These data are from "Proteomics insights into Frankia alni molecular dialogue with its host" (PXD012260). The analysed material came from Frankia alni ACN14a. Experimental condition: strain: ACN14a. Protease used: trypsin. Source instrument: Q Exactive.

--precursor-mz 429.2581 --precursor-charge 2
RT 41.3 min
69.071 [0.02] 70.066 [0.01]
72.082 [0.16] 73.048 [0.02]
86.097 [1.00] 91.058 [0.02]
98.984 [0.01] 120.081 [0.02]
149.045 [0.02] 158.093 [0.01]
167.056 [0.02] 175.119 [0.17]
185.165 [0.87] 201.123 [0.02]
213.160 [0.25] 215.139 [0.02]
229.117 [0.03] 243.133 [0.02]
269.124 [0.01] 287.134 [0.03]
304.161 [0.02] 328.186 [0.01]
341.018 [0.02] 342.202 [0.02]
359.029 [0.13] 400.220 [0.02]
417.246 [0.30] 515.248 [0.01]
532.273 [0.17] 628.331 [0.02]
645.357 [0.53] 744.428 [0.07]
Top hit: IVLDLER (near certain)
Mods: none
Monoisotopic mass: 856.5018 Da
Precursor mass error: -0.2 ppm
Bond coverage: 6 of 6
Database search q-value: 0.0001
Protein: Transcriptional regulator (DNA-binding protein) (FRAAL5240, Q0RF75)
Observed mass: 856.502 Da
Matched peaks:
- 72.082: V immonium
- 86.097: L/I immonium
- 158.093: y1-17
- 175.119: y1
- 185.165: a2
- 201.123: int. LD-28
- 213.160: b2
- 215.139: int. LE-28
- 229.117: int. LD
- 243.133: int. LE
- 287.134: y2-17
- 304.161: y2
- 328.186: int. VLD
- 342.202: int. LDL
- 400.220: y3-17
- 417.246: y3
- 515.248: y4-17
- 532.273: y4
- 628.331: y5-17
- 645.357: y5
- 744.428: y6